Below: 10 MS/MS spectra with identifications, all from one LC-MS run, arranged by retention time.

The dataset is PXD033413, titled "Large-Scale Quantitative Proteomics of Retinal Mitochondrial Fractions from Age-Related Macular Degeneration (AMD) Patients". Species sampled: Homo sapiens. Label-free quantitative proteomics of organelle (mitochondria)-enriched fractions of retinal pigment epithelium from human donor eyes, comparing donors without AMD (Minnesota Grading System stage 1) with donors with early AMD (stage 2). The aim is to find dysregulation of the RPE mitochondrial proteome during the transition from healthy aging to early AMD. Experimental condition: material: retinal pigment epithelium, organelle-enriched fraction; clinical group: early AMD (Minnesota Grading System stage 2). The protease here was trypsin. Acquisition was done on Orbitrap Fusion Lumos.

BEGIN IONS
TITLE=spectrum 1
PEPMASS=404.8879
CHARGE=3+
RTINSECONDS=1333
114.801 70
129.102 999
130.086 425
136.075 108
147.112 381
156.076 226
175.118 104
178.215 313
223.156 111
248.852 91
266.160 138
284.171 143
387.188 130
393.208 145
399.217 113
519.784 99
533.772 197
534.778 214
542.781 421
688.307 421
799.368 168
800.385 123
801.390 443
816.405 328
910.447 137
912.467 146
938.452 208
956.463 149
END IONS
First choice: KC[Carbamidomethyl]LREEIHK, secure, 99%
Elemental formula: C51H89N17O15S
Precursor mass error: -2.1 ppm
From protein: Transmembrane emp24 domain-containing protein 10 (TMED10, P49755)
Location: 42-50
Neutral mass: 1211.642 Da
Peak assignments: 147.112 -> y1, 284.171 -> y2, 542.781 -> y8^2, 816.405 -> b6, 533.772 -> b8^2, 129.102 -> y1-H2O, 130.086 -> y1-NH3, 266.160 -> y2-H2O, 799.368 -> b6-NH3, 912.467 -> b7-NH3

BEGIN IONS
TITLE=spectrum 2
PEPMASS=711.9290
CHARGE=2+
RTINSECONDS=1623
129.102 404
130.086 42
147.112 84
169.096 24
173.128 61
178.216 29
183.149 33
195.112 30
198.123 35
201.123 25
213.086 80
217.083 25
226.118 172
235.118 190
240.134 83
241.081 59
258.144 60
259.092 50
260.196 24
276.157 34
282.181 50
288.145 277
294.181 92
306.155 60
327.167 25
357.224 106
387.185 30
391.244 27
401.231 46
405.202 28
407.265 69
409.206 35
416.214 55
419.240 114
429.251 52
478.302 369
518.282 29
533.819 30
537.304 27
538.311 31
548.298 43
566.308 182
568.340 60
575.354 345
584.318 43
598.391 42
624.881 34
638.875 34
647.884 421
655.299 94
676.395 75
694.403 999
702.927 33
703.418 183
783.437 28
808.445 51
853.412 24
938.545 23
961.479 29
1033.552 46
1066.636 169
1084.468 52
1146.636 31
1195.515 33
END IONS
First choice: SLRPQSRPQIIK, probable, 90%
Elemental formula: C62H111N21O17
Precursor mass error: -2.3 ppm
From protein: Semaphorin-4A (SEMA4A, Q9H3S1)
Location: 555-566
Neutral mass: 1421.843 Da
Peak assignments: 147.112 -> y1, 260.196 -> y2, 598.391 -> y5, 1066.636 -> y9, 533.819 -> y9^2, 201.123 -> b2, 357.224 -> b3, 638.875 -> b11^2, 129.102 -> y1-H2O, 130.086 -> y1-NH3, 808.445 -> b7-NH3, 1033.552 -> b9-NH3, 1146.636 -> b10-NH3, 173.128 -> a2, 702.927 -> precursor-H2O^2, 703.418 -> precursor-NH3^2

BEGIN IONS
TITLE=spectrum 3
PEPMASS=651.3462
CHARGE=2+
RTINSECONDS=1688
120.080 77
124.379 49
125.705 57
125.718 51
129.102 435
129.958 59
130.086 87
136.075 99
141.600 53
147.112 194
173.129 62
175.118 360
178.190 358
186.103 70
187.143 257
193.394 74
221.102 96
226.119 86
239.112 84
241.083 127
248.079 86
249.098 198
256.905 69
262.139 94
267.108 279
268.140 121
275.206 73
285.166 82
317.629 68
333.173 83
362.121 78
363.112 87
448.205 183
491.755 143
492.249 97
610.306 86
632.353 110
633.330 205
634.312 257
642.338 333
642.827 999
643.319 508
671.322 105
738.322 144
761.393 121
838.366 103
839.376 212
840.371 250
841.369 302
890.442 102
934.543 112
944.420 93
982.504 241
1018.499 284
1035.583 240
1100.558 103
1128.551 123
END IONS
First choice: EHTNLMSTLKK, probable, 90%
Elemental formula: C55H96N16O18S
Precursor mass error: -2.4 ppm
From protein: Clusterin-like protein 1 (CLUL1, Q15846)
Location: 69-79
Neutral mass: 1300.678 Da
Peak assignments: 147.112 -> y1, 275.206 -> y2, 934.543 -> y8, 1035.583 -> y9, 267.108 -> b2, 129.102 -> y1-H2O, 130.086 -> y1-NH3, 249.098 -> b2-H2O, 239.112 -> a2, 642.338 -> precursor-H2O^2, 642.827 -> precursor-NH3^2

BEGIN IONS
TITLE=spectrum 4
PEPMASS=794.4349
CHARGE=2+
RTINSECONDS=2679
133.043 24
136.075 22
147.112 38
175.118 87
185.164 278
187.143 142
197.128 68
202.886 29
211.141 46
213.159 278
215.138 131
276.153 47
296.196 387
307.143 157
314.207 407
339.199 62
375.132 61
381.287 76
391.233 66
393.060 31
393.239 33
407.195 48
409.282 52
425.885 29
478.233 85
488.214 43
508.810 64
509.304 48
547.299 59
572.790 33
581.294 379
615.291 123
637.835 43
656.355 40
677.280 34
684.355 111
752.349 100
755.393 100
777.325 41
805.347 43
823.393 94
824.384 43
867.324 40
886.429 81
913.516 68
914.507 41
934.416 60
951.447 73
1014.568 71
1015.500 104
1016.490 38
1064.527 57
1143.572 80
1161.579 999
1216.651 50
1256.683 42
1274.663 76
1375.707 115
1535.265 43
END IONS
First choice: VLTLPLQAHHAMEK, secure, 99%
Elemental formula: C71H118N20O19S
Precursor mass error: -3.2 ppm
From protein: Adiponectin receptor protein 1 (ADIPOR1, Q96A54)
Location: 66-79
Neutral mass: 1586.855 Da
Peak assignments: 147.112 -> y1, 276.153 -> y2, 407.195 -> y3, 478.233 -> y4, 615.291 -> y5, 752.349 -> y6, 823.393 -> y7, 951.447 -> y8, 1064.527 -> y9, 1161.579 -> y10, 581.294 -> y10^2, 1274.663 -> y11, 637.835 -> y11^2, 1375.707 -> y12, 213.159 -> b2, 314.207 -> b3, 934.416 -> y8-NH3, 1143.572 -> y10-H2O, 296.196 -> b3-H2O, 409.282 -> b4-H2O, 185.164 -> a2, 187.143 -> LT-CO internal, 197.128 -> LT-H2O internal, 211.141 -> LP internal, 215.138 -> LT internal, 547.299 -> PLQAH internal, 684.355 -> PLQAHH internal

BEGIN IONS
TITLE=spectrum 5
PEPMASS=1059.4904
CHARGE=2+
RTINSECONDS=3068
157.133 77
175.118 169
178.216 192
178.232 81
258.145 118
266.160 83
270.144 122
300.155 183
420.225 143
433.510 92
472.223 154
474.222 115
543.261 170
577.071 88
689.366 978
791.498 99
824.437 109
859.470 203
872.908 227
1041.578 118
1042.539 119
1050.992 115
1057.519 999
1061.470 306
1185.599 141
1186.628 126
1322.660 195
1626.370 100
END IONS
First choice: ALDMSYDHKPEDEVELAR, probable, 90%
Elemental formula: C90H140N24O33S
Precursor mass error: -3.4 ppm
From protein: Protein phosphatase 1G (PPM1G, O15355)
Location: 359-376
Neutral mass: 2116.966 Da
Peak assignments: 175.118 -> y1, 1057.519 -> y9, 1185.599 -> y10, 1322.660 -> y11, 300.155 -> b3, 1061.470 -> b9, 157.133 -> a2, 1050.992 -> precursor-NH3^2

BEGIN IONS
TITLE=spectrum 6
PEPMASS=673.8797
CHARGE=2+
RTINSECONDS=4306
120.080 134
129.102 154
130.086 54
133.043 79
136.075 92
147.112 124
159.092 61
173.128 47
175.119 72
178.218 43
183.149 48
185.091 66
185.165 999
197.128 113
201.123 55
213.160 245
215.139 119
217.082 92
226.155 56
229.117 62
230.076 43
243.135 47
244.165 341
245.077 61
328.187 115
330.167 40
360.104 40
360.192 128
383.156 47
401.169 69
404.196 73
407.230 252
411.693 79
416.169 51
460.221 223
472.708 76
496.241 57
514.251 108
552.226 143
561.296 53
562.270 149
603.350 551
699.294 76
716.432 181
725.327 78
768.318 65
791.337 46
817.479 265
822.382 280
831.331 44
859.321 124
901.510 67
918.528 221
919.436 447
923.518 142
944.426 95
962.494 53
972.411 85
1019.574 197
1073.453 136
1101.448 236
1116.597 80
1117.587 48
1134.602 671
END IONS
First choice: VIDTTTLPVYPK, secure, 99%
Elemental formula: C63H103N13O19
Precursor mass error: -3.3 ppm
From protein: Oxysterol-binding protein-related protein 10 (OSBPL10, Q9BXB5)
Location: 674-685
Neutral mass: 1345.745 Da
Peak assignments: 147.112 -> y1, 244.165 -> y2, 407.230 -> y3, 603.350 -> y5, 716.432 -> y6, 817.479 -> y7, 918.528 -> y8, 1019.574 -> y9, 1134.602 -> y10, 213.160 -> b2, 328.187 -> b3, 129.102 -> y1-H2O, 130.086 -> y1-NH3, 226.155 -> y2-H2O, 901.510 -> y8-NH3, 1116.597 -> y10-H2O, 1117.587 -> y10-NH3, 185.165 -> a2, 197.128 -> PV internal, 201.123 -> ID-CO internal, 215.139 -> TL internal, 217.082 -> DT internal, 229.117 -> ID internal, 330.167 -> IDT internal, 360.192 -> PVY internal, 136.075 -> imm. Y

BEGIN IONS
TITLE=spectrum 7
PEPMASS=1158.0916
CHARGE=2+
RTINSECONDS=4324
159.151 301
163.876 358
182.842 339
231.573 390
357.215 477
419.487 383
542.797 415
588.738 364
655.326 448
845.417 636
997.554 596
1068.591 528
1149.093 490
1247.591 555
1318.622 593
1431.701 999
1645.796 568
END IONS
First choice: KIDGQQTIIAC[Carbamidomethyl]IESHQFQAK, probable, 90%
Elemental formula: C100H163N29O32S
Precursor mass error: -2.3 ppm
From protein: F-actin-capping protein subunit alpha-2 (CAPZA2, P47755)
Location: 147-166
Neutral mass: 2314.169 Da
Peak assignments: 845.417 -> y7, 1247.591 -> y10, 1318.622 -> y11, 1431.701 -> y12, 357.215 -> b3, 997.554 -> b9, 1068.591 -> b10, 1149.093 -> precursor-H2O^2

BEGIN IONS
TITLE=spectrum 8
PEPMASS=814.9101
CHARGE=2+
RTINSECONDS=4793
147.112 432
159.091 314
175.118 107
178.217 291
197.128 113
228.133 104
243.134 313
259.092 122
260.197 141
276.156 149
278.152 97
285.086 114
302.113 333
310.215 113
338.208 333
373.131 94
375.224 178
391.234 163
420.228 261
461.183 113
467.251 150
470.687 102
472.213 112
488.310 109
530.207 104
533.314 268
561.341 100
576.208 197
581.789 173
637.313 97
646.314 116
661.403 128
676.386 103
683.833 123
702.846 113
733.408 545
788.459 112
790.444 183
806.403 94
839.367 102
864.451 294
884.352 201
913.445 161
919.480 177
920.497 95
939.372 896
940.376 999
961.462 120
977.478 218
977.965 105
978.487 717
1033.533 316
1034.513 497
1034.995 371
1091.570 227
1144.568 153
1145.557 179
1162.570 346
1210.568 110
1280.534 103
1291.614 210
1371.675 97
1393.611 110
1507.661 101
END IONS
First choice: [Gln->pyro-Glu]-QLLEENEEKLC[Carbamidomethyl]IK, secure, 99%
Elemental formula: C70H117N17O25S
Precursor mass error: -4.3 ppm
From protein: Inositol 1,4,5-trisphosphate-gated calcium channel ITPR1 (ITPR1, Q14643)
Location: 1671-1683
Neutral mass: 1627.806 Da
Peak assignments: 147.112 -> y1, 260.197 -> y2, 420.228 -> y3, 533.314 -> y4, 661.403 -> y5, 790.444 -> y6, 919.480 -> y7, 1033.533 -> y8, 1162.570 -> y9, 581.789 -> y9^2, 1291.614 -> y10, 646.314 -> y10^2, 702.846 -> y11^2, 338.208 -> b3, 467.251 -> b4, 839.367 -> b7, 1144.568 -> y9-H2O, 1145.557 -> y9-NH3, 637.313 -> y10-H2O^2, 197.128 -> a2, 310.215 -> a3, 806.403 -> precursor-NH3^2, 373.131 -> EEN internal

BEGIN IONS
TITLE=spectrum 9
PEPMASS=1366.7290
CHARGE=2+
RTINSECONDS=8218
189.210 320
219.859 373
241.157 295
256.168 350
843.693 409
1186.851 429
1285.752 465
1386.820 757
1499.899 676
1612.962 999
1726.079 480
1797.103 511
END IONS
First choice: TC[Carbamidomethyl]ESDTLEALLLTASERPKPLLFK, probable, 90%
Elemental formula: C121H202N30O39S
Precursor mass error: -1.2 ppm
From protein: UDP-glucose:glycoprotein glucosyltransferase 1 (UGGT1, Q9NYU2)
Location: 158-181
Neutral mass: 2731.443 Da
Peak assignments: 1285.752 -> y11, 1386.820 -> y12, 1499.899 -> y13, 1612.962 -> y14, 1726.079 -> y15, 1797.103 -> y16

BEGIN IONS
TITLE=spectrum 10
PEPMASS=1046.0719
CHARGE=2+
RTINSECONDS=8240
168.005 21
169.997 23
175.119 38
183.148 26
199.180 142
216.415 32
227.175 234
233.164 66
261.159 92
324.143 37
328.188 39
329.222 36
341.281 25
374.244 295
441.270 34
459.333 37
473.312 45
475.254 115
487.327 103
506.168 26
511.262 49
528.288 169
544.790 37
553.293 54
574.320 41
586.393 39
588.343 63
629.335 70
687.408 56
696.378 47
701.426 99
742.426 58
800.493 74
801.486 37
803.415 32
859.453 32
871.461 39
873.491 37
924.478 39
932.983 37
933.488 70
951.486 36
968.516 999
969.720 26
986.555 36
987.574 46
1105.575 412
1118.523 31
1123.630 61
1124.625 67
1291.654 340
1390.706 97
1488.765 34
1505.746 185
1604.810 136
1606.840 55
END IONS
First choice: LIFIVDVWHPELTPQQR, secure, 99%
Elemental formula: C99H151N25O25
Precursor mass error: -1.0 ppm
From protein: Aspartyl/asparaginyl beta-hydroxylase (ASPH, Q12797)
Location: 736-752
Neutral mass: 2090.129 Da
Peak assignments: 175.119 -> y1, 528.288 -> y4, 629.335 -> y5, 742.426 -> y6, 871.461 -> y7, 968.516 -> y8, 1105.575 -> y9, 553.293 -> y9^2, 1291.654 -> y10, 1390.706 -> y11, 1505.746 -> y12, 1604.810 -> y13, 859.453 -> y14^2, 932.983 -> y15^2, 227.175 -> b2, 374.244 -> b3, 487.327 -> b4, 586.393 -> b5, 701.426 -> b6, 800.493 -> b7, 986.555 -> b8, 1123.630 -> b9, 511.262 -> y4-NH3, 951.486 -> y8-NH3, 924.478 -> y15-NH3^2, 199.180 -> a2, 459.333 -> a4, 233.164 -> IF-CO internal, 261.159 -> IF internal, 324.143 -> WH internal, 328.188 -> IVD internal, 473.312 -> IFIV internal, 475.254 -> FIVD internal, 933.488 -> y15^2 iso1, 1124.625 -> b9 iso1